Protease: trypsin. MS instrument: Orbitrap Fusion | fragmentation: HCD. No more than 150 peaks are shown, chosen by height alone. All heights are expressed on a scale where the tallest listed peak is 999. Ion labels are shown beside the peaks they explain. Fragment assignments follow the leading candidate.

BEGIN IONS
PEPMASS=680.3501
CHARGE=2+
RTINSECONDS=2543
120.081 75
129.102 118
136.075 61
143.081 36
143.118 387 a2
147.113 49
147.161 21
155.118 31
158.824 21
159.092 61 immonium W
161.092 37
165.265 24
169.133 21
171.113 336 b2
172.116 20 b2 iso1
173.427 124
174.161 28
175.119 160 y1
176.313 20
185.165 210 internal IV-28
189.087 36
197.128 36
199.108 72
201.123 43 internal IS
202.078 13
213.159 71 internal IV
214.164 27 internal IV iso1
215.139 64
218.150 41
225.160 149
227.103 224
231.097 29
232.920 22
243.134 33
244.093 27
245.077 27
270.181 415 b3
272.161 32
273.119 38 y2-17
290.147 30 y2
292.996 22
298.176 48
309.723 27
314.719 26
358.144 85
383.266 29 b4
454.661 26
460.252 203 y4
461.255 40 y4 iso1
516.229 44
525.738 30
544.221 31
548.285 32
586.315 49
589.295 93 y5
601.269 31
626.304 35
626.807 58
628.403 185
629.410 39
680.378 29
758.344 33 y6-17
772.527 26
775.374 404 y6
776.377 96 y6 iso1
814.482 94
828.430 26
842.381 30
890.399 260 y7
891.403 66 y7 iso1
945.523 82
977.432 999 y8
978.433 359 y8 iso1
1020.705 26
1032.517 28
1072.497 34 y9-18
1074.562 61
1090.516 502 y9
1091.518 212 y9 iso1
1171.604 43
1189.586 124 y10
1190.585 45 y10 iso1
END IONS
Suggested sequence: GIVISDWEGLDR
P(correct): 99%
Also possible: none
Formula: C60H94N16O20 | Monoisotopic mass: 1358.6830 Da | Precursor mass error: +1.9 ppm | Explained intensity: 66% | Backbone bonds with an ion: 9 of 11 | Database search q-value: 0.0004 | Observed mass: 1358.686 Da